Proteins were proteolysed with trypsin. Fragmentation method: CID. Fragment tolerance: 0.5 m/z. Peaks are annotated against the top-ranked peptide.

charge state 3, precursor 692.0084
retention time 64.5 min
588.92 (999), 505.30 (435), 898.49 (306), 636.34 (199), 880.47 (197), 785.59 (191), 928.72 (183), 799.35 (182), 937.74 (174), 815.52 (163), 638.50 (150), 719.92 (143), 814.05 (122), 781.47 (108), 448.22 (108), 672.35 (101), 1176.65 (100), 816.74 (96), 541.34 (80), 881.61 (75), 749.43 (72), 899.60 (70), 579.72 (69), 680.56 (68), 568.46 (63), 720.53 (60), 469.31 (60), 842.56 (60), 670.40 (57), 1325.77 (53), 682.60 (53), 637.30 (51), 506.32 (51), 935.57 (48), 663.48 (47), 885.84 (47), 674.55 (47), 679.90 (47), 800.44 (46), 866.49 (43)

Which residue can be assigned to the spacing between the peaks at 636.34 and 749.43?
The interval measures 113.09 and matches leucine or isoleucine (L/I), residue mass 113.08.

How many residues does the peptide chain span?
21 residues in total.

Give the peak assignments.
448.22 (y(4)), 505.30 (y(5)), 636.34 (y(6)), 749.43 (y(7)), 935.57 (y(9)), 1176.65 (y(12)), 588.92 (y(12)++), 638.50 (y(13)++), 866.49 (y(17)++), 937.74 (y(19)++), 670.40 (b(7)), 799.35 (b(8)), 898.49 (b(9)), 1325.77 (b(14)), 663.48 (b(14)++), 719.92 (b(15)++), 785.59 (b(16)++), 814.05 (b(17)++), 842.56 (b(18)++), 928.72 (y(19)-H2O++), 781.47 (b(8)-H2O), 880.47 (b(9)-H2O), 506.32 (y(5) iso1), 637.30 (y(6) iso1), 800.44 (b(8) iso1), 881.61 (b(9)-H2O iso1), 899.60 (b(9) iso1)

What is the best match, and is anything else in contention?
TVAAVDLEVPGSGELMGGSER
Certainty: secure, 99%

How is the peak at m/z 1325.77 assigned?
The annotation at m/z 1325.77 is b(14), which stands for the first 14 residues (TVAAVDLEVPGSGE), charge 1+.

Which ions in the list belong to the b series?
b7, b8, b9, b14, b15, b16, b17 and b18.

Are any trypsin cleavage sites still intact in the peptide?
No, none.